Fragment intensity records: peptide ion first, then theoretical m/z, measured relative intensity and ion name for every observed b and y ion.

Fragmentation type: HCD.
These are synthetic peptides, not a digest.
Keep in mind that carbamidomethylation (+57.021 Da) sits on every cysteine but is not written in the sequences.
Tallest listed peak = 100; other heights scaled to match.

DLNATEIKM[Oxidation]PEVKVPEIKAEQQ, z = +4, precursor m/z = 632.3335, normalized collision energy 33
147.076; 100 [y1]
942.489; 100 [y8]
229.118; 92 [b2]
471.748; 61 [y8(2+)]
343.161; 52 [b3]
603.310; 21 [y5]
414.198; 18 [b4]
716.394; 18 [y6]
747.912; 17 [y13(2+)]
766.739; 17 [y20(3+)]
1041.557; 12 [y9]
728.724; 11 [y19(3+)]
275.135; 10 [y2]
521.282; 10 [y9(2+)]
705.045; 10 [y18(3+)]
845.436; 8 [y7]
885.468; 8 [b8]
821.429; 7 [y14(2+)]
585.330; 6 [y10(2+)]
604.313; 6 [b16(3+)]
671.363; 6 [y17(3+)]
628.348; 5 [y16(3+)]
634.864; 5 [y11(2+)]
1129.556; 5 [b10]
475.215; 4 [y4]
590.654; 4 [y15(3+)]
1006.540; 4 [y17(2+)]
515.246; 3 [b5]
708.385; 3 [b19(3+)]
751.400; 3 [b20(3+)]
757.373; 3 [b7]
792.919; 3 [b14(2+)]
1032.503; 3 [b9]
1057.064; 3 [y18(2+)]
1169.652; 3 [y10]
498.944; 2 [y13(3+)]

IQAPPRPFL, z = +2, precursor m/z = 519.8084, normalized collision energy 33
797.467; 100 [y7]
726.430; 70 [y6]
242.150; 40 [b2]
363.719; 19 [y6(2+)]
629.377; 15 [y5]
313.187; 9 [b3]
454.261; 8 [b8(2+)]
925.525; 6 [y8]
532.324; 3 [y4]
132.102; 2 [y1]
376.223; 2 [y3]
663.394; 1 [b6]

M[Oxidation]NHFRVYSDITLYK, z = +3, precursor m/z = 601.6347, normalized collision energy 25
690.822; 100 [b11(2+)]
771.409; 100 [y12(2+)]
702.880; 83 [y11(2+)]
147.113; 75 [y1]
310.176; 67 [y2]
583.756; 58 [b9(2+)]
482.727; 50 [b7(2+)]
640.298; 50 [b10(2+)]
747.364; 42 [b12(2+)]
839.451; 33 [y7]
401.195; 25 [b6(2+)]
629.346; 25 [y10(2+)]
637.392; 25 [y5]
262.086; 17 [b2]
351.661; 17 [b5(2+)]
399.145; 17 [b3]
1002.514; 17 [y8]

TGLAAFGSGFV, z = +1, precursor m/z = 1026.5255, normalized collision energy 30
414.235; 100 [b5]
613.298; 98 [y6]
272.160; 62 [b3]
343.198; 62 [b4]
561.303; 50 [b6]
762.378; 26 [b9]
684.335; 25 [y7]
466.230; 23 [y5]
265.155; 20 [y2]
705.357; 18 [b8]
909.446; 18 [b10]
618.325; 14 [b7]
322.176; 13 [y3]
409.208; 10 [y4]
755.372; 6 [y8]
159.076; 5 [b2]

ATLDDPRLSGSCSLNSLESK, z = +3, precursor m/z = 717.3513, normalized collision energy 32
817.912; 100 [y15(2+)]
989.481; 17 [y18(2+)]
932.939; 16 [y17(2+)]
173.092; 13 [b2]
234.145; 11 [y2]
677.346; 11 [y6]
877.463; 7 [y8]
363.187; 5 [y3]
563.304; 5 [y5]
790.430; 5 [y7]
875.425; 5 [y16(2+)]
147.113; 3 [y1]
476.271; 3 [y4]
1037.493; 2 [y9]
1040.005; 2 [y19(2+)]

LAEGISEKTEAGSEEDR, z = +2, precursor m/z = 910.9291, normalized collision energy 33
993.412; 100 [y9]
1337.582; 73 [y12]
1121.507; 56 [y10]
175.119; 50 [y1]
754.347; 50 [y14(2+)]
371.193; 47 [b4]
818.868; 45 [y15(2+)]
892.364; 43 [y8]
763.322; 41 [y7]
692.285; 39 [y6]
185.128; 33 [b2]
669.294; 25 [y12(2+)]
1250.550; 25 [y11]
290.146; 20 [y2]
854.387; 20 [y16(2+)]
561.257; 12 [y10(2+)]
314.171; 6 [b3]
419.188; 5 [y3]
635.263; 5 [y5]
725.836; 5 [y13(2+)]
1507.687; 5 [y14]
484.277; 4 [b5]
700.351; 4 [b7]
1058.536; 4 [b10]
1129.573; 4 [b11]
1450.666; 4 [y13]